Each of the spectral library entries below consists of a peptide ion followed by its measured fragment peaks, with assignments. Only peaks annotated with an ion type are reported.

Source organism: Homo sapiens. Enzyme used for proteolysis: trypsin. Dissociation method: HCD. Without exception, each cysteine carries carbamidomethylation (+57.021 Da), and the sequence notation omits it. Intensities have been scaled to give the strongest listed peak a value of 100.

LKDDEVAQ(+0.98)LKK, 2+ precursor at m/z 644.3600
1046.540,21 [y9]
1013.504,3 [b9]
931.510,6 [y8]
900.432,2 [b8]
816.481,2 [y7]
700.344,3 [b6]
588.373,2 [y5]
472.243,1 [b4]
459.176,2 [int DDEV]
388.293,3 [y3]
371.231,2 [int Q(+0.98)LK]
360.105,3 [int DDE]
357.213,3 [b3]
300.156,2 [int EVA]
275.209,3 [y2]
257.197,2 [y2-H2O]
242.187,13 [b2]
147.113,10 [y1]
130.087,9 [y1-NH3]
129.103,100 [y1-H2O]
Confidence: confident

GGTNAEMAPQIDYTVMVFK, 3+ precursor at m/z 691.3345
1115.594,48 [y9]
1002.499,87 [y8]
957.408,16 [b10]
940.387,13 [b10-NH3]
887.474,44 [y7]
732.299,33 [b8]
724.410,45 [y6]
715.278,30 [b8-NH3]
714.287,37 [b8-H2O]
670.856,39 [y11++]
662.344,25 [y11-NH3++]
643.250,14 [b7-H2O]
623.362,31 [y5]
530.218,12 [b6]
524.291,28 [y4]
513.194,11 [b6-NH3]
479.212,11 [int DYTV]
454.230,43 [int PQID]
401.178,21 [b5]
393.251,22 [y3]
384.152,18 [b5-NH3]
339.203,15 [int PQI]
332.164,11 [int TVM]
313.115,12 [b4-NH3]
297.156,11 [int APQ]
294.182,53 [y2]
229.119,15 [int ID]
226.119,100 [int PQ]
216.099,14 [b3]
201.124,22 [int TV]
201.087,11 [int AE]
198.124,18 [int PQ-CO]
198.087,12 [b3-H2O]
186.087,11 [int NA]
169.098,11 [int AP]
147.113,41 [y1]
136.076,63 [Imm-Y]
130.087,18 [y1-NH3]
129.103,40 [y1-H2O]
120.081,81 [Imm-F]
104.053,13 [Imm-M]
102.055,12 [Imm-E]
101.071,21 [Imm-Q]
Confidence: confident

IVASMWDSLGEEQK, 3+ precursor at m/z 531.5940
1091.492,5 [y9]
905.422,17 [y8]
887.413,7 [y8-H2O]
872.399,7 [b8-H2O]
790.396,26 [y7]
703.365,19 [y6]
688.350,5 [b6]
590.279,100 [y5]
573.256,6 [y5-NH3]
533.258,7 [y4]
502.270,7 [b5]
484.257,8 [b5-H2O]
404.215,9 [y3]
387.188,5 [y3-NH3]
386.205,13 [y3-H2O]
371.229,6 [b4]
353.219,10 [b4-H2O]
316.115,6 [int GEE]
302.114,8 [int WD]
284.197,8 [b3]
275.171,12 [y2]
258.145,17 [y2-NH3]
258.109,9 [int EQ]
257.161,8 [y2-H2O]
240.098,8 [int EQ-H2O]
230.114,5 [int EQ-CO]
213.160,31 [b2]
201.124,8 [int SL]
187.072,10 [int GE]
185.165,53 [a2]
173.129,15 [int SL-CO]
159.092,39 [Imm-W]
159.077,7 [int AS]
147.113,19 [y1]
130.087,9 [y1-NH3]
129.103,20 [y1-H2O]
104.053,17 [Imm-M]
102.056,11 [Imm-E]
101.072,7 [Imm-Q]
Confidence: confident